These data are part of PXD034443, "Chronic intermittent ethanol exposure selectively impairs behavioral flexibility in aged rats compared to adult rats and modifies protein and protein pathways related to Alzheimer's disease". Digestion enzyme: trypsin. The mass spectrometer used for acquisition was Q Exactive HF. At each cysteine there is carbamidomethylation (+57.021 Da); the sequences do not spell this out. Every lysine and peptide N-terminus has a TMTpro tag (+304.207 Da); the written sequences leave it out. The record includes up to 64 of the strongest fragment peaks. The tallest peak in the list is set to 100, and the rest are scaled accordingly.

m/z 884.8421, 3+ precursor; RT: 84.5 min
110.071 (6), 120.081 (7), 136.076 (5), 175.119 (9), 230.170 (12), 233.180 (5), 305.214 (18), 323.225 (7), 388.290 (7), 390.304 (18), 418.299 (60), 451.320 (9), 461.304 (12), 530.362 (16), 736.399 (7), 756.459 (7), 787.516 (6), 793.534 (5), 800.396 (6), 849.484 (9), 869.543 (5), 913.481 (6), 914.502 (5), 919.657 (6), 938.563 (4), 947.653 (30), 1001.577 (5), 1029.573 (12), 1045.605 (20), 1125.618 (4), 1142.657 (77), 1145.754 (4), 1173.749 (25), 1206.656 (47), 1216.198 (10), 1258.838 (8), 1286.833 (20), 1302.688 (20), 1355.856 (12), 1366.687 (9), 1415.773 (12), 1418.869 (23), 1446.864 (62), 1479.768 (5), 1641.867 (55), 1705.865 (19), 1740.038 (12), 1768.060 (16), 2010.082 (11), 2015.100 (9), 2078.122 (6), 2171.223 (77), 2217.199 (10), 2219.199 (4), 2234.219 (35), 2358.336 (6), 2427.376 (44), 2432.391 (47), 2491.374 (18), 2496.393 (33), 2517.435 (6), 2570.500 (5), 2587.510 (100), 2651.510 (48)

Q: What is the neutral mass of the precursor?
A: (m/z − 1.00728) × 3 = 2651.504 Da.

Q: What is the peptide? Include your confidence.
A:
1. LPKPELCPPVLYTLM[Oxidation]TR	high, 99%

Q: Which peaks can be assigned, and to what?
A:
136.076  Y immonium
175.119  y1
305.214  whole tag
390.304  a1
418.299  b1
736.399  y6-CH4SO
756.459  internal PKPE
800.396  y6
849.484  y7-CH4SO
869.543  internal PKPEL
913.481  y7
919.657  a3
947.653  b3
1029.573  internal PKPELC
1045.605  y9-CH4SO
1142.657  y10-CH4SO
1145.754  a5
1173.749  b5
1206.656  y10
1258.838  a6
1286.833  b6
1302.688  y11-CH4SO
1366.687  y11
1415.773  y12-CH4SO
1418.869  a7
1446.864  b7
1479.768  y12
1641.867  y14-CH4SO
1705.865  y14
1740.038  b10
2171.223  y16-CH4SO
2217.199  y16-H2O